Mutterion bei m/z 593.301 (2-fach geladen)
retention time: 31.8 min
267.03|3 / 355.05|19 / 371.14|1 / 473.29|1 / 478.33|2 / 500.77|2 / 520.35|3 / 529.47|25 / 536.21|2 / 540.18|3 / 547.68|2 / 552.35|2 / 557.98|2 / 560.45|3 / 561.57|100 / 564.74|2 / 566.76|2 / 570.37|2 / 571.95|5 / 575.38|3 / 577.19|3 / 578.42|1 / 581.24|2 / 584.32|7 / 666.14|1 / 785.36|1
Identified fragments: 355.05 y6(2+) | 540.18 y4 | 575.38 b3 | 584.32 p-H2O(2+)
Call: (tmt)-TM(ox)PAAM(ox)FR
Match probability: 0.90
Modified residues: a TMT 6/10/11-plex tag on the N-terminus, oxidation on M2 and oxidation on M6
Chemical formula: C48[13C]4H85N12[15N]O14S2
Monoisotopic mass: 1184.5885 Da
Share of listed intensity explained: 16%
Bond coverage: 3 of 7
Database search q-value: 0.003
Source protein: Amyloid-beta A4 precursor protein-binding family A member 2 (APBA2, Q99767)
Species: Homo sapiens
Order not fixed by the main ion series: T1-M2, A5-R8

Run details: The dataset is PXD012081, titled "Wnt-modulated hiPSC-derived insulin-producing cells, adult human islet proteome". The sample under study is from Homo sapiens. The sample: run type: fraction series; material: hiPSC-derived pancreatic endocrine cells and adult pancreatic islets (mixed in TMT pool); extract: basic pH reversed-phase peptide fraction. Protein cleavage by trypsin. Instrument: Orbitrap Fusion, CID. Fragment m/z values are accurate only to about 0.5.